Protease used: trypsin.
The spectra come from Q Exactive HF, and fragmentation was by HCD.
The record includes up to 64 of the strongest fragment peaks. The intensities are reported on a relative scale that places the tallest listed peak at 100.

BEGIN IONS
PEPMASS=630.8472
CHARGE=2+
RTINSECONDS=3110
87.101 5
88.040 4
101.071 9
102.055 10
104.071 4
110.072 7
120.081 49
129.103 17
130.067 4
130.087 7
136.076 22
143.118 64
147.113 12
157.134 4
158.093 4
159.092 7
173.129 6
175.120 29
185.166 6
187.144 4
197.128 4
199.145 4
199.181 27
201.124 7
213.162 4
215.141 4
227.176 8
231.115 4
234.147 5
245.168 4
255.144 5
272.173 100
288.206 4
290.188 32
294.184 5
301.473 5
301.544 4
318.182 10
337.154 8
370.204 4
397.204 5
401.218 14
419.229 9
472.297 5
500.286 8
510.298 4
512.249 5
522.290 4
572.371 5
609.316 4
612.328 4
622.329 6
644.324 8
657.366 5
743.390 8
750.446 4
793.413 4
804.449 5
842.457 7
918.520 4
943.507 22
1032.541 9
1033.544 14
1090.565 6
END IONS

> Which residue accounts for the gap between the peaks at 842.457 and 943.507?
A residue mass of 101.048, that of threonine (T), matches the observed gap of 101.050.

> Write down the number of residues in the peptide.
Length: 10 residues.

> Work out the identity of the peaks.
175.120 y_1 +R
272.173 y_2 +P
644.324 y_5 +AWD
743.390 y_6 +V
842.457 y_7 +V
943.507 y_8 +T
1090.565 y_9 +F
318.182 b_2 +(+57.02)-LF
419.229 b_3 +T
158.093 y_1-NH3
255.144 y_2-NH3
401.218 b_3-H2O
500.286 b_4-H2O
143.118 a_1
290.188 a_2
622.329 precursor-NH3²⁺
173.129 int TV-CO
199.145 int VV
201.124 int TV
88.040 immonium D
120.081 immonium F
159.092 immonium W

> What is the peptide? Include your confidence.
{"(+57.02)-LFTVVAWDPR": "fairly high, 85%", "none of these": "very low, 15%"}

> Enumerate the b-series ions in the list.
b2 and b3.

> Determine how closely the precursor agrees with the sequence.
The computed m/z is 630.8404; the error is therefore +10.8 ppm.

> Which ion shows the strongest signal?
Ion y_2 is the peak at m/z 272.173: the last 2 residues (PR), charge 1+.

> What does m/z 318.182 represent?
Ion b_2 is the peak at m/z 318.182: the first 2 residues (LF), charge 1+.